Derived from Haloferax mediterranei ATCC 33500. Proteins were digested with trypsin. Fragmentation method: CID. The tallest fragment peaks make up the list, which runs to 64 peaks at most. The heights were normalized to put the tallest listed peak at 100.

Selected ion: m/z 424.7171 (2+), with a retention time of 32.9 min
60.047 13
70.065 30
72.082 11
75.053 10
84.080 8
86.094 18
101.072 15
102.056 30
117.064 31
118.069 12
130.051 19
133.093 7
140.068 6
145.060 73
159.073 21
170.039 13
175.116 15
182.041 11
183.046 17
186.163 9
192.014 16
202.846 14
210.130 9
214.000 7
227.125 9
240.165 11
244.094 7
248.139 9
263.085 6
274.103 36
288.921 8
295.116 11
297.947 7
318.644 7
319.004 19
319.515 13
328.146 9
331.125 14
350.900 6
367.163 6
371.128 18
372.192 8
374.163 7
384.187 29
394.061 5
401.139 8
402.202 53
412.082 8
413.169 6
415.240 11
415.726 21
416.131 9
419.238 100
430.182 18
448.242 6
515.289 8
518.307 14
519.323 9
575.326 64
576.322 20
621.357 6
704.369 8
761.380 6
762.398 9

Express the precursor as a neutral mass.
847.420 Da, calculated as (m/z − 1.00728) × 2.

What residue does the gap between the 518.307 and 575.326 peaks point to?
The spacing comes out at 57.019. That corresponds to glycine (G), residue mass 57.021.

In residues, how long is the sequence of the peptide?
A total of 8 residues.

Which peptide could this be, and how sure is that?
SGEGVPFR [0.99]

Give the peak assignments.
175.116 y(1); 419.238 y(3); 518.307 y(4); 575.326 y(5); 704.369 y(6); 145.060 b(2); 274.103 b(3); 331.125 b(4); 372.192 y(7)-H2O^2+; 117.064 a(2); 244.094 internal-GEG; 70.065 immonium P; 72.082 immonium V; 102.056 immonium E

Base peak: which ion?
What appears at m/z 419.238 is y(3), namely the last 3 residues (PFR), charge 1+.

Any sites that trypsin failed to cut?
None.

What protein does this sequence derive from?
MFS transporter (HFX_4024, I3R909), residues 207 to 214.